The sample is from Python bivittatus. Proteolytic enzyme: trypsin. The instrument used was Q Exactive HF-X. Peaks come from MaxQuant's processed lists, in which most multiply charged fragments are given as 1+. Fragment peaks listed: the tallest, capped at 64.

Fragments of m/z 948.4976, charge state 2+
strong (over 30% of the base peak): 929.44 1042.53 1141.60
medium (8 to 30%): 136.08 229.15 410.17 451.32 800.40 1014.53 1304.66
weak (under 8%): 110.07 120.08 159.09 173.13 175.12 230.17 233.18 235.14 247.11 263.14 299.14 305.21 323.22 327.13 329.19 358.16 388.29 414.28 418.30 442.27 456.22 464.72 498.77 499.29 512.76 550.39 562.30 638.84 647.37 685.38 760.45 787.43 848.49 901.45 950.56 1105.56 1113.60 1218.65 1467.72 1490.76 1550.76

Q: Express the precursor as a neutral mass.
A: Result 1894.981 Da; calc: (m/z − 1.00728) × 2.

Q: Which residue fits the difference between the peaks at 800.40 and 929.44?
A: It works out to 129.04, which fits glutamate (E) (residue mass 129.04).

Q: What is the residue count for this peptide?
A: The peptide has 13 residues.

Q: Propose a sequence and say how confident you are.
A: [TMTpro]-HGWDELVYYTVPL
P(correct): 99%

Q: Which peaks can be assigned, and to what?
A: immonium H 110.07; immonium Y 136.08; immonium W 159.09; y_2 229.15; internal VY-CO 235.14; internal VY 263.14; internal YY-CO 299.14; whole tag 305.21; internal YY 327.13; internal DEL 358.16; a_1 414.28; b_1 442.27; b_2 499.29; b_6-H2O^2 512.76; b_7-H2O^2 562.30; b_3 685.38; b_4 800.40; a_5 901.45; b_5 929.44; a_6 1014.53; b_6 1042.53; a_7 1113.60; b_7 1141.60; b_8 1304.66; b_9 1467.72; b_10-H2O 1550.76

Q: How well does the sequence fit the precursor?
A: Taking 948.4968 as the calculated m/z, the error equals +0.9 ppm.

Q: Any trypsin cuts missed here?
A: None were missed.

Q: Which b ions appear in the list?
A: b1, b2, b3, b4, b5, b6, b7, b8 and b9.